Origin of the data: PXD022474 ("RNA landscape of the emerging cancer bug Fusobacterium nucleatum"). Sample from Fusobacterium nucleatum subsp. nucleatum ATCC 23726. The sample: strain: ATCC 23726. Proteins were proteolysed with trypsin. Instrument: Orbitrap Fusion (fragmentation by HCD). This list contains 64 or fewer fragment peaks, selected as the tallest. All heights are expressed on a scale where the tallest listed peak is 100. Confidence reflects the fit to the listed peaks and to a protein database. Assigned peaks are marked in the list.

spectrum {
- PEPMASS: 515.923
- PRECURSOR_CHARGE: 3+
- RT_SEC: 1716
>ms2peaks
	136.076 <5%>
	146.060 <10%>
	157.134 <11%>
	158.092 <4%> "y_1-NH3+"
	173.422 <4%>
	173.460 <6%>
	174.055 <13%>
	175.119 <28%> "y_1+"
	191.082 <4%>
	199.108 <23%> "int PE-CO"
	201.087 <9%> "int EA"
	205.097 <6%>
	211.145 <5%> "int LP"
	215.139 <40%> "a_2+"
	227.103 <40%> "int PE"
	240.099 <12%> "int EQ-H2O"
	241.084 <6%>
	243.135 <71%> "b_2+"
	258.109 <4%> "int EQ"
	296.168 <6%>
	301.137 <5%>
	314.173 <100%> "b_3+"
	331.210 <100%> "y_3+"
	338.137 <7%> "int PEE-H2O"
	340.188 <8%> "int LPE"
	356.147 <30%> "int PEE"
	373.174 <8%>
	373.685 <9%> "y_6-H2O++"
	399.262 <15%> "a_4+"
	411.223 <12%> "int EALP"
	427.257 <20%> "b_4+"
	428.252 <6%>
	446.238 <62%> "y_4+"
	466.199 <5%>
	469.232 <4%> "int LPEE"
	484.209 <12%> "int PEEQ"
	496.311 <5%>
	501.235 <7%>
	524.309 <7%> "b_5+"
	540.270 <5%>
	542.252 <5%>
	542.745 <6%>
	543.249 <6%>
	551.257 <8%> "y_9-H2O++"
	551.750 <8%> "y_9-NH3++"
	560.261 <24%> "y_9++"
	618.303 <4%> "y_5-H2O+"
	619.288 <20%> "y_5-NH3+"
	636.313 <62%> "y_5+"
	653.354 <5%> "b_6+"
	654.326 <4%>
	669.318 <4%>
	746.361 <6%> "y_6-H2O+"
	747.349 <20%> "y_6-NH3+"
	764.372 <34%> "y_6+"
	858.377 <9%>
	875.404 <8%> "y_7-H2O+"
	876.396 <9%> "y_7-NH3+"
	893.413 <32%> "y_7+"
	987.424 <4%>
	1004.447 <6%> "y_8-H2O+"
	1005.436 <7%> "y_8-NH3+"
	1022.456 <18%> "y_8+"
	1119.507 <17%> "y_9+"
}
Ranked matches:
#1 LEALPEEQW[+3.9949]DGVR (confidence 90%)
PTMs: oxidation to kynurenine on W9
Calculated mass: 1544.7471 Da
Intensity explained: 86%
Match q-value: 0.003
Protein match: 2-hydroxyglutaryl-CoA dehydratase D-component (hgdB, D5RC19)
Location: 222-234
Protein's organism: Fusobacterium nucleatum
Observed mass: 1544.747 Da
Order not shown by the fragments: L1-E2, G11-V12